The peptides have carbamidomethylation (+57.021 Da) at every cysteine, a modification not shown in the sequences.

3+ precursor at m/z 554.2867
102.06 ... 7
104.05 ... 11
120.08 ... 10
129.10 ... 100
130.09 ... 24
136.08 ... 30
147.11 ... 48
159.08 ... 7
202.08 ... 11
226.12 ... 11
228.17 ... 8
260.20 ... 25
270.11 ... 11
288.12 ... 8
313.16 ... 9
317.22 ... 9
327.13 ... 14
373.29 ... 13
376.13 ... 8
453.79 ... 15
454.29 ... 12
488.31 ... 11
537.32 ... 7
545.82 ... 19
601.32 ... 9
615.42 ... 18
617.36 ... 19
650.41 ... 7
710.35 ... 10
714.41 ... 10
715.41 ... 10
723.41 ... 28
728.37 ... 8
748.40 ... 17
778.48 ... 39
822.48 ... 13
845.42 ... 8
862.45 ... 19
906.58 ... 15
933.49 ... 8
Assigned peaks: 147.11 -> y1, 260.20 -> y2, 373.29 -> y3, 488.31 -> y4, 617.36 -> y5, 748.40 -> y6, 862.45 -> y7, 933.49 -> y8, 228.17 -> b2, 728.37 -> b7, 129.10 -> y1-H2O, 130.09 -> y1-NH3, 845.42 -> y7-NH3, 710.35 -> b7-H2O, 327.13 -> internal PND, 102.06 -> imm(E), 104.05 -> imm(M)
Best hit: KVPNDSSANMEDILK
Certainty: confident
Runners-up: none
Mods: none | Calculated monoisotopic mass: 1659.8138 Da | Cleavages seen: 9 of 14 | From protein: PTS system mannose-specific EIIAB component (RAK27_14615, A0AAW9JTM5) | Organism: Carnobacterium maltaromaticum | Observed mass: 1659.838 Da | Order not fixed by the main ion series: K1-V2, P3-S7
Likely co-fragmented peptide: M[Oxidation]NNMSYSVLM[Oxidation]HGLK/3 at m/z 552.93, with 317.22 -> y3, 376.13 -> b3, 601.32 -> y5, 714.41 -> y6

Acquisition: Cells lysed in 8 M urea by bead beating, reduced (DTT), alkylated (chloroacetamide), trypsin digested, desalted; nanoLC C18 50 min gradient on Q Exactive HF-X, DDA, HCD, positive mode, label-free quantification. Conditions of this sample: material: bacterial cells; medium: meat simulation medium; time: exponential growth phase. The peptides result from digestion with trypsin. The mass spectrometer used was Q Exactive HF-X, with HCD as the fragmentation method.